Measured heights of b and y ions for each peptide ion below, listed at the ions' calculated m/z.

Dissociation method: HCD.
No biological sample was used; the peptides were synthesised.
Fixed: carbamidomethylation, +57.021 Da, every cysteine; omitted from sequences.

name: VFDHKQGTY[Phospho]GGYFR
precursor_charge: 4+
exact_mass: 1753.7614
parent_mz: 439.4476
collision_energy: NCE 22
ms2:
  161.597: 4  # y2 2+
  175.119: 8  # y1
  243.129: 18  # y3 2+
  247.144: 5  # b2
  271.640: 3  # y4 2+
  300.150: 3  # y5 2+
  305.156: 3  # b8 3+
  322.187: 100  # y2
  362.171: 2  # b3
  386.166: 2  # b9 3+
  405.173: 4  # b10 3+
  424.180: 2  # b11 3+
  457.230: 2  # b8 2+
  465.206: 7  # y11 3+
  485.251: 24  # y3
  499.230: 1  # b4
  503.549: 18  # y12 3+
  542.272: 10  # y4
  552.572: 71  # y13 3+
  578.745: 7  # b9 2+
  599.294: 10  # y5
  607.255: 21  # b10 2+
  628.777: 2  # y10 2+
  635.766: 76  # b11 2+
  697.306: 2  # y11 2+
  717.298: 4  # b12 2+
  842.323: 2  # y6

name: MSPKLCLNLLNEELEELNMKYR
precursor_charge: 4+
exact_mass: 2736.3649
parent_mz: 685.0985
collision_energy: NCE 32
ms2:
  175.119: 17  # y1
  219.080: 52  # b2
  338.182: 23  # y2
  356.184: 3  # y5 2+
  359.175: 3  # b6 2+
  412.726: 6  # y6 2+
  415.717: 2  # b7 2+
  444.228: 1  # b4
  466.277: 16  # y3
  472.738: 20  # b8 2+
  477.247: 11  # y7 2+
  529.280: 19  # b9 2+
  541.769: 16  # y8 2+
  557.312: 3  # b5
  585.822: 2  # b10 2+
  597.318: 17  # y4
  598.311: 36  # y9 2+
  662.832: 31  # y10 2+
  674.351: 1  # y16 3+
  707.365: 2  # b12 2+
  711.361: 45  # y5
  717.342: 9  # b6
  727.353: 33  # y11 2+
  784.375: 100  # y12 2+
  808.087: 4  # y19 3+
  824.445: 31  # y6
  830.426: 10  # b7
  840.438: 32  # y20 3+
  840.917: 37  # y13 2+
  869.449: 7  # y21 3+
  897.459: 13  # y14 2+
  944.469: 29  # b8
  953.487: 39  # y7
  954.480: 26  # y15 2+
  1011.022: 2  # y16 2+
  1057.553: 19  # b9
  1082.530: 48  # y8
  1091.038: 6  # y17 2+
  1147.580: 7  # y18 2+
  1170.637: 2  # b10
  1195.614: 28  # y9
  1324.657: 15  # y10
  1453.699: 5  # y11
  1567.742: 4  # y12
  1680.826: 2  # y13

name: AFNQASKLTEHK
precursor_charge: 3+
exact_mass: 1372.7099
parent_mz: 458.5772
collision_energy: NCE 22
ms2:
  147.113: 2  # y1
  219.113: 12  # b2
  284.172: 3  # y2
  333.156: 1  # b3
  421.740: 2  # y7 2+
  457.259: 7  # y8 2+
  461.214: 1  # b4
  514.262: 5  # y4
  521.288: 7  # y9 2+
  578.309: 100  # y10 2+
  627.346: 2  # y5
  651.844: 20  # y11 2+
  913.510: 1  # y8

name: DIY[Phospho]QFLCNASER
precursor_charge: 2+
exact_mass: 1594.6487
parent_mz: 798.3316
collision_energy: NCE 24
ms2:
  175.119: 20  # y1
  229.118: 21  # b2
  304.162: 5  # y2
  391.194: 29  # y3
  462.231: 18  # y4
  472.148: 37  # b3
  576.274: 33  # y5
  600.207: 34  # b4
  684.276: 37  # y10 2+
  736.304: 100  # y6
  747.275: 50  # b5
  849.388: 98  # y7
  860.359: 19  # b6
  996.457: 76  # y8
  1020.390: 13  # b7
  1124.515: 51  # y9
  1205.470: 13  # b9
  1367.545: 26  # y10

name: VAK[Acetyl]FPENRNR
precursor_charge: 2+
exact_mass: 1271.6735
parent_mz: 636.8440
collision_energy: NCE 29
ms2:
  171.113: 4  # b2
  175.119: 27  # y1
  341.218: 100  # b3
  393.204: 19  # y6 2+
  466.738: 16  # y7 2+
  488.287: 15  # b4
  551.791: 36  # y8 2+
  559.306: 21  # y4
  587.310: 35  # y9 2+
  785.401: 30  # y6
  932.470: 8  # y7
  1098.569: 6  # b9

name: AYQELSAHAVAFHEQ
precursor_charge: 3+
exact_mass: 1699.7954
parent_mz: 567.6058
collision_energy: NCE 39
ms2:
  147.076: 28  # y1
  235.108: 42  # b2
  276.119: 12  # y2
  363.166: 7  # b3
  413.178: 100  # y3
  469.728: 38  # y8 2+
  505.246: 7  # y9 2+
  548.762: 16  # y10 2+
  560.246: 31  # y4
  605.293: 10  # b5
  631.283: 56  # y5
  669.826: 8  # y12 2+
  692.325: 6  # b6
  713.349: 5  # b13 2+
  730.352: 38  # y6
  801.389: 51  # y7
  938.448: 25  # y8
  1009.485: 15  # y9
  1096.517: 14  # y10
  1209.601: 5  # y11

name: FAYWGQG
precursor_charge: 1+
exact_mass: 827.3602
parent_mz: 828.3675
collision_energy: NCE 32
ms2:
  204.098: 39  # y2
  219.113: 89  # b2
  261.119: 23  # y3
  382.176: 100  # b3
  447.199: 32  # y4
  568.255: 30  # b4
  610.262: 7  # y5
  625.277: 33  # b5
  681.299: 2  # y6
  753.336: 6  # b6

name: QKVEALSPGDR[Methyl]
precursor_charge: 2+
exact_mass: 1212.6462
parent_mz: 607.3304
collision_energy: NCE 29
ms2:
  189.135: 21  # y1
  257.161: 9  # b2
  356.229: 24  # b3
  429.719: 2  # y8 2+
  458.236: 39  # y4
  485.272: 2  # b4
  543.301: 18  # y10 2+
  545.268: 58  # y5
  658.352: 48  # y6
  669.393: 3  # b6
  729.389: 50  # y7
  756.425: 3  # b7
  858.432: 87  # y8
  957.500: 100  # y9
  1025.526: 2  # b10